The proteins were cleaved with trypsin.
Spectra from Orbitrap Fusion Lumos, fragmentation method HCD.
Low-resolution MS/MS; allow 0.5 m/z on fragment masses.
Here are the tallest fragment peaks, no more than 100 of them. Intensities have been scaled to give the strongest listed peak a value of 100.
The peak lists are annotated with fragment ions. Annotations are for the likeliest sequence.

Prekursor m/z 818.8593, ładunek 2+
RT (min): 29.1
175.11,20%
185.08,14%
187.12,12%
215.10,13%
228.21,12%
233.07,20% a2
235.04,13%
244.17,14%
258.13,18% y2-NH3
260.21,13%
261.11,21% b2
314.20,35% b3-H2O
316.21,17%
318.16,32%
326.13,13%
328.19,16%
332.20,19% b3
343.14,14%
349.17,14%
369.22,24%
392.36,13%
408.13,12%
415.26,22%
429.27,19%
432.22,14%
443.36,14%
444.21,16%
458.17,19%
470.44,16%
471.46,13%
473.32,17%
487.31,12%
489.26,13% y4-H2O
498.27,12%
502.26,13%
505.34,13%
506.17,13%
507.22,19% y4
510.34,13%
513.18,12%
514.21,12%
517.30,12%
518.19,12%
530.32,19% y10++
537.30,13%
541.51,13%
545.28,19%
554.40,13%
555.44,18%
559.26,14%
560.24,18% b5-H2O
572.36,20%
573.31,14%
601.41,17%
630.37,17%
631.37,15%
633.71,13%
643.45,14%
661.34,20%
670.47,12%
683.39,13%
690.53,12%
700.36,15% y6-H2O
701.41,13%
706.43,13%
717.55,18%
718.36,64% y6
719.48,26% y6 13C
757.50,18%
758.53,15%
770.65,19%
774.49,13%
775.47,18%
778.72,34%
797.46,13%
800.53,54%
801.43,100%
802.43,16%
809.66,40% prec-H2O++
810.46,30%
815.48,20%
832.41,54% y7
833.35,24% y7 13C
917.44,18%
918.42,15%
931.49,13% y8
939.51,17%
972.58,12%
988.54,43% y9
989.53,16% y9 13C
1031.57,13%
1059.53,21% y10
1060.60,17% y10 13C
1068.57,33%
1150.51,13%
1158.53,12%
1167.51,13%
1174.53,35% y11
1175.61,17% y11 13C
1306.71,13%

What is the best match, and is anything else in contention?
EMAMDAGVNPNTMQK
Posterior probability: 99%

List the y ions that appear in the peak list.
y4, y6, y7, y8, y9, y10 and y11.

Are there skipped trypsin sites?
Zero.

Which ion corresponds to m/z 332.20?
The peak at m/z 332.20 comes from b3, that is, the first 3 residues (EMA), charge 1+.